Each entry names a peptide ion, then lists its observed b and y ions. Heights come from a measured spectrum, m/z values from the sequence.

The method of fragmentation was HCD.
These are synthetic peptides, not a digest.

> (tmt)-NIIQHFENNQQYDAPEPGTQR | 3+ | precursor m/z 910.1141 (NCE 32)
• 558.299;100 = y5
• 784.395;83 = y7
• 855.432;83 = y8
• 698.440;82 = b4
• 418.253;51 = b5++
• 734.381;48 = b10++
• 1133.522;44 = y10
• 970.459;41 = y9
• 670.351;37 = b9++
• 570.381;36 = b3
• 556.309;34 = b7++
• 835.499;34 = b5
• 798.410;31 = b11++
• 613.330;28 = b8++
• 937.455;26 = b13++
• 1261.581;25 = y11
• 457.297;23 = b2
• 491.787;23 = b6++
• 175.119;16 = y1
• 982.567;13 = b6
• 1111.610;12 = b7
• 344.213;10 = b1
• 972.974;10 = b14++
• 879.942;8 = b12++
• 1225.653;8 = b8
• 1617.725;8 = y14
• 687.342;7 = y6
• 1389.639;7 = y12
• 1503.682;7 = y13
• 1746.768;5 = y15
• 303.178;4 = y2
• 392.701;4 = y7++
• 1086.021;4 = b16++
• 1339.696;4 = b9
• 461.247;3 = y4
• 1277.612;3 = b20++

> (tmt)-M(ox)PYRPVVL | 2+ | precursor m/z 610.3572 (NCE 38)
• 843.509;100 = y7
• 377.206;54 = b1
• 231.170;39 = y2
• 427.292;21 = y4
• 397.215;16 = b4++
• 132.102;8 = y1
• 495.276;7 = b6++
• 583.393;7 = y5
• 544.810;6 = b7++
• 637.322;5 = b3
• 746.456;4 = y6
• 422.258;2 = y7++
• 330.239;1 = y3

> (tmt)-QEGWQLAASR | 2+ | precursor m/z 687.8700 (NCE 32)
• 175.119;100 = y1
• 358.229;97 = b1
• 487.271;91 = b2
• 858.431;67 = b5
• 888.469;52 = y8
• 730.372;40 = b4
• 544.293;31 = b3
• 1017.511;31 = y9
• 971.515;29 = b6
• 404.225;22 = y4
• 333.188;19 = y3
• 831.447;16 = y7
• 1042.552;16 = b7
• 517.309;14 = y5
• 645.368;14 = y6
• 262.151;12 = y2
• 1113.589;9 = b8

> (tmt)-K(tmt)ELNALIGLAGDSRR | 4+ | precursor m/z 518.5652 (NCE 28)
• 209.630;100 = y3++
• 507.821;51 = b5++
• 649.416;49 = b8++
• 564.363;44 = b6++
• 827.501;36 = b12++
• 633.047;22 = b14+++
• 620.905;17 = b7++
• 705.958;15 = b9++
• 175.119;13 = y1
• 358.739;12 = b2++
• 590.300;9 = y5
• 472.302;8 = b4++
• 331.172;7 = y6++
• 416.225;6 = y8++
• 678.391;6 = y13++
• 267.143;5 = y4++
• 294.218;5 = b1++
• 415.281;5 = b3++
• 621.849;5 = y12++
• 661.338;5 = y6
• 295.654;4 = y5++
• 741.476;4 = b10++
• 742.913;4 = y14++
• 387.714;3 = y7++
• 418.252;3 = y3

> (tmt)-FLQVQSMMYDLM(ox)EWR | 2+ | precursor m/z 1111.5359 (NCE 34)
• 377.239;100 = b1
• 618.381;96 = b3
• 361.198;77 = y2
• 490.323;69 = b2
• 717.450;46 = b4
• 175.119;31 = y1
• 750.360;31 = y5
• 845.508;31 = b5
• 932.540;15 = b6
• 1472.712;15 = b10
• 1063.581;12 = b7
• 1194.621;12 = b8
• 490.241;8 = y3
• 1357.685;4 = b9

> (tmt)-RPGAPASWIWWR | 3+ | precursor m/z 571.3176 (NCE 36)
• 175.119;100 = y1
• 547.278;53 = y3
• 433.756;51 = b7++
• 526.796;36 = b8++
• 354.721;27 = b5++
• 361.198;26 = y2
• 386.271;18 = b1
• 270.676;17 = b3++
• 390.240;14 = b6++
• 193.639;11 = b1++
• 306.195;11 = b4++
• 540.346;9 = b3
• 242.166;2 = b2++

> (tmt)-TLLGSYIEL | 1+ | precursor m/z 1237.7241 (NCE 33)
• 444.302;100 = b2
• 557.386;91 = b3
• 701.440;86 = b5
• 864.503;85 = b6
• 331.218;57 = b1
• 614.407;55 = b4
• 977.587;52 = b7
• 1106.630;40 = b8

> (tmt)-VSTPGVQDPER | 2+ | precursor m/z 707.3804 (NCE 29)
• 401.214;100 = y3
• 1013.547;78 = b8
• 517.318;14 = b3
• 1085.522;14 = y10
• 329.239;11 = b1
• 897.442;10 = y8
• 175.119;8 = y1
• 1239.642;5 = b10
• 770.461;4 = b6
• 898.520;4 = b7
• 416.271;3 = b2
• 998.490;3 = y9

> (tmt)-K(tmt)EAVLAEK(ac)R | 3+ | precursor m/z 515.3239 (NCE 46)
• 175.119;100 = y1
• 345.224;98 = y2
• 394.258;82 = b3++
• 358.739;78 = b2++
• 443.792;74 = b4++
• 500.334;42 = b5++
• 658.388;31 = y5
• 545.304;22 = y4
• 535.852;20 = b6++
• 787.508;14 = b3
• 828.494;14 = y7
• 957.536;13 = y8
• 757.457;12 = y6
• 294.218;11 = b1++
• 600.374;9 = b7++
• 474.267;8 = y3
• 716.471;8 = b2
• 886.576;8 = b4
• 587.428;6 = b1
• 685.426;5 = b8++

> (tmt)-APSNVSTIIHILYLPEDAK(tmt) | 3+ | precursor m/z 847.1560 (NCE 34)
• 788.435;100 = y5
• 625.359;82 = b10++
• 681.901;55 = b11++
• 738.443;50 = b12++
• 1112.651;37 = b9
• 447.313;26 = y2
• 1177.667;25 = y8
• 1064.583;23 = y7
• 819.974;22 = b13++
• 901.519;22 = y6
• 999.567;22 = b8
• 886.483;12 = b7
• 376.276;10 = y1
• 1290.751;9 = y9
• 301.207;7 = b1
• 562.340;7 = y3
• 599.335;5 = b4
• 698.403;4 = b5
• 876.516;4 = b14++
• 714.408;3 = y10++
• 785.435;3 = b6
• 1427.810;3 = y10
• 394.721;2 = y5++
• 691.382;2 = y4
• 1249.710;1 = b10

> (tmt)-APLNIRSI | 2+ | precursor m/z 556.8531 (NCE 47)
• 301.207;100 = b1
• 625.387;68 = b4
• 511.344;46 = b3
• 812.499;23 = y7
• 398.260;17 = b2
• 375.235;13 = y3
• 602.362;10 = y5
• 132.102;8 = y1
• 219.134;8 = y2
• 738.471;8 = b5
• 447.790;7 = b6++
• 488.319;7 = y4
• 715.446;6 = y6
• 491.306;2 = b7++

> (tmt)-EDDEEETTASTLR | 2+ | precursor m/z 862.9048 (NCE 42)
• 175.119;100 = y1
• 589.267;77 = b3
• 847.352;52 = b5
• 474.240;45 = b2
• 718.309;40 = b4
• 976.394;38 = b6
• 359.213;25 = b1
• 1136.543;23 = y10
• 749.415;19 = y7
• 878.458;15 = y8
• 1251.570;14 = y11
• 288.203;13 = y2
• 476.283;12 = y4
• 547.320;12 = y5
• 1007.500;10 = y9
• 1077.442;10 = b7
• 389.251;8 = y3
• 648.367;8 = y6
• 1249.527;4 = b9
• 1366.597;4 = y12